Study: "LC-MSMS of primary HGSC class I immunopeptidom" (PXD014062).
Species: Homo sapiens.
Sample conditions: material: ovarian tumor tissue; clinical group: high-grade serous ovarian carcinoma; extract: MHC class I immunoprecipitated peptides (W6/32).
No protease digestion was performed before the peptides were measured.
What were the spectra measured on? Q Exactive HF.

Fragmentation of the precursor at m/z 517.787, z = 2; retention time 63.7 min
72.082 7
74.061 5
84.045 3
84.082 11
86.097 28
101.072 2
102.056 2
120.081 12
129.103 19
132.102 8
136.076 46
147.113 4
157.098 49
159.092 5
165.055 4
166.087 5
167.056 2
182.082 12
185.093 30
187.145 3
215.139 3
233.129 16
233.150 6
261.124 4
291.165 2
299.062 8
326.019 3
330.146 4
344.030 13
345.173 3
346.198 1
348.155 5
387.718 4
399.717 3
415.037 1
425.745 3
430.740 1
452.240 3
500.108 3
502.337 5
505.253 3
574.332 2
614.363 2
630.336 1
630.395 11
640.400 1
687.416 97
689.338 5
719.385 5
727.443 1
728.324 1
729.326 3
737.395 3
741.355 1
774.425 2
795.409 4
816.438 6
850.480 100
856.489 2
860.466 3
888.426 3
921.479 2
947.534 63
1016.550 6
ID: SPYGQRLTL
Confidence in the match: 99%
Modified residues: none
Formula: C46H75N13O14
Monoisotopic mass: 1033.5556 Da
Intensity explained: 74%
Cleavages seen: 8 of 8
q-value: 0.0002
Protein's organism: Homo sapiens
Precursor neutral mass: 1033.559 Da
Matched peaks:
72.082 7 unknown
74.061 5 immonium T
84.045 3 immonium Q-NH3
84.082 11 unknown
86.097 28 immonium L/I
101.072 2 immonium Q
102.056 2 unknown
120.081 12 unknown
129.103 19 unknown
132.102 8 y1
136.076 46 immonium Y
147.113 4 unknown
157.098 49 a2
159.092 5 unknown
165.055 4 unknown
166.087 5 unknown
167.056 2 unknown
182.082 12 unknown
185.093 30 b2
187.145 3 unknown
215.139 3 y2-H2O
233.129 16 int(PY-CO)
233.150 6 y2
261.124 4 int(PY)
291.165 2 unknown
299.062 8 unknown
326.019 3 unknown
330.146 4 b3-H2O
344.030 13 unknown
345.173 3 b6(2+)
346.198 1 unknown
348.155 5 b3
387.718 4 unknown
399.717 3 unknown
415.037 1 unknown
425.745 3 y7(2+)
430.740 1 unknown
452.240 3 b8(2+)
500.108 3 unknown
502.337 5 y4
505.253 3 int(YGQR)
574.332 2 unknown
614.363 2 unknown
630.336 1 unknown
630.395 11 y5
640.400 1 unknown
687.416 97 y6
689.338 5 b6
719.385 5 unknown
727.443 1 unknown
728.324 1 unknown
729.326 3 unknown
737.395 3 unknown
741.355 1 unknown
774.425 2 unknown
795.409 4 unknown
816.438 6 unknown
850.480 100 y7
856.489 2 unknown
860.466 3 unknown
888.426 3 unknown
921.479 2 unknown
947.534 63 y8
1016.550 6 unknown